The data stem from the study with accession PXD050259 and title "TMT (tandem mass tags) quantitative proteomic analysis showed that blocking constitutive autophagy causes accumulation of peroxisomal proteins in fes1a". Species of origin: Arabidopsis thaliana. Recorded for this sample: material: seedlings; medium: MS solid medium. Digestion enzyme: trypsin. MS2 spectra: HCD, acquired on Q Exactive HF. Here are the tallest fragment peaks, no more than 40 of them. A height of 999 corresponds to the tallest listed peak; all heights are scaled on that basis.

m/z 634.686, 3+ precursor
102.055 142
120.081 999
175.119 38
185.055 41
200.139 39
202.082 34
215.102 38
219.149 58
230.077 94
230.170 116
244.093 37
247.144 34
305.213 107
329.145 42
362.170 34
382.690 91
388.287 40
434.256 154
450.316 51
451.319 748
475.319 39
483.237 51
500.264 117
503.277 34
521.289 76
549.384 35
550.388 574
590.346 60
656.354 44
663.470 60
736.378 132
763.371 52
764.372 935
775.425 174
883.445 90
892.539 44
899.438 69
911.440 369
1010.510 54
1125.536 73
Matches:
1. (+304.21)-ESNEFVDNLVK(+304.21) (almost certain, 99%)
Theoretical neutral mass: 1901.0391 Da; Bond coverage: 9 of 10; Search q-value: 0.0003; Order taken from the database: N3-E4
Explained peaks: y1 (451.319) | y2 (550.388) | y3 (663.470) | y5 (892.539) | b1 (434.256) | b2 (521.289) | b4 (764.372) | b5 (911.440) | b6 (1010.510) | b7 (1125.536) | b2-H2O (503.277) | a4 (736.378) | a5 (883.445) | int SN (202.082) | int VD (215.102) | int FV-CO (219.149) | int DN (230.077) | int NE (244.093) | int FV (247.144) | int VDN (329.145) | int FVD (362.170) | E immonium (102.055) | F immonium (120.081) | intact tag (305.213)
Probably mixed in: (+304.21)-GLDQGILGGEGVPPMR, charge 3, m/z 634.01; its peaks: y1 (175.119) | b2 (475.319) | y4 (500.264) | b3 (590.346) | y6 (656.354) | b5 (775.425) | y9 (899.438)